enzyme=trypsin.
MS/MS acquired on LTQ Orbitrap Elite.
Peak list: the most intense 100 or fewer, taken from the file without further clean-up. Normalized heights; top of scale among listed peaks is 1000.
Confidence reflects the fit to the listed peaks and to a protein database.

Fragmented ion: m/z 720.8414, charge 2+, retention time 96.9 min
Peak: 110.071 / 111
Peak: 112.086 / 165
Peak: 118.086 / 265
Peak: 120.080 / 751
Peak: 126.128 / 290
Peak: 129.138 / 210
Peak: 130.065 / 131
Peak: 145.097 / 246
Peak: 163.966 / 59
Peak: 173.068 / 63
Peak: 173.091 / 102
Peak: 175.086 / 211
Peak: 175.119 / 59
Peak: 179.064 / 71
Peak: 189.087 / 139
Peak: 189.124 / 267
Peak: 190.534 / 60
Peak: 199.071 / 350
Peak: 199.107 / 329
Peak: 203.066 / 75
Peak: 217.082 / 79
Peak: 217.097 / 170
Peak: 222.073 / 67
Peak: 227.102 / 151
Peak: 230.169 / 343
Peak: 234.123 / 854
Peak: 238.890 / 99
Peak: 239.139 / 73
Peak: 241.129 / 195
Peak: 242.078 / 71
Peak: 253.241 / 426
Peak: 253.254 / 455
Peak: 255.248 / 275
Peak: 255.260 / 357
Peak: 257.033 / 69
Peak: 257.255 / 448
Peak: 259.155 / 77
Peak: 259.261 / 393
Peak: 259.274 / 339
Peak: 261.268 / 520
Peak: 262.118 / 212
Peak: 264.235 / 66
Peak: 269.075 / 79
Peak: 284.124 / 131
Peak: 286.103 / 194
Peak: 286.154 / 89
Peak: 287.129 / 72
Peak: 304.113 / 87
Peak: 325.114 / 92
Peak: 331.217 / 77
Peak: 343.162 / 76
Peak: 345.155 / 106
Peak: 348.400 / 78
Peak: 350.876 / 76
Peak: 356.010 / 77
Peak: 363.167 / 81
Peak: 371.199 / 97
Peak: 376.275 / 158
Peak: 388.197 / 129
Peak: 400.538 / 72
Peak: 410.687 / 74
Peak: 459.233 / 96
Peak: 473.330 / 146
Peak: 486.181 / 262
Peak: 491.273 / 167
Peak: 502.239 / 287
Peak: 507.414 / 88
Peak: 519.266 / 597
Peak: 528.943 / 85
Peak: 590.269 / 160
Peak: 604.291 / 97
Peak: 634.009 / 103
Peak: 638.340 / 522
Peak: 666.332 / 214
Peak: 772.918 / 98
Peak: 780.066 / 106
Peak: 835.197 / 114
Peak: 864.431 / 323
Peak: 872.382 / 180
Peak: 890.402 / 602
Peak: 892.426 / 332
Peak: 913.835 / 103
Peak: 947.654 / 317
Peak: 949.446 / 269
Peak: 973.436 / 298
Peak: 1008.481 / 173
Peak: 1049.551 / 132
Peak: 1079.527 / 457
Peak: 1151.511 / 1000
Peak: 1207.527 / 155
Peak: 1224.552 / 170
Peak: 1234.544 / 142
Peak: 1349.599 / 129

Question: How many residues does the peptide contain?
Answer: The peptide has 13 residues.

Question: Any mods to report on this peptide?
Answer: Negative.

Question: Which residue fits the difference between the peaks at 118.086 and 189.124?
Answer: The gap is 71.038, which matches alanine (A), residue mass 71.037.

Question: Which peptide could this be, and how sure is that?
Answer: NFTRFPEGSDTAV
Confidence: secure, 99%

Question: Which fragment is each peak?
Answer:
112.09: R-NH3 immonium
118.09: y1
120.08: F immonium
126.13: tag reporter
129.14: tag reporter
189.12: y2
234.12: a2
262.12: b2
284.12: internal PEG
286.10: internal SDT-H2O
304.11: internal SDT
345.16: b3-H2O
363.17: b3
486.18: internal PEGSD
491.27: a4
502.24: b4-NH3
519.27: b4
638.34: a5
666.33: b5
864.43: a7
892.43: b7
949.45: b8
1151.51: b10
1234.54: b11-H2O

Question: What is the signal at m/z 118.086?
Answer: mz=118.086; ion=y1; description=the last residue (V), charge 1+

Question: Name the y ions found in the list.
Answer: y1 and y2.

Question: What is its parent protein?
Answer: Uncharacterized protein (MGAL_10B007668, A0A8B6C449), residues 108 to 120; number of other genes with the same peptide: 1.

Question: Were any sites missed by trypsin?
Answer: Cleavage was missed after R4, for a total of 1.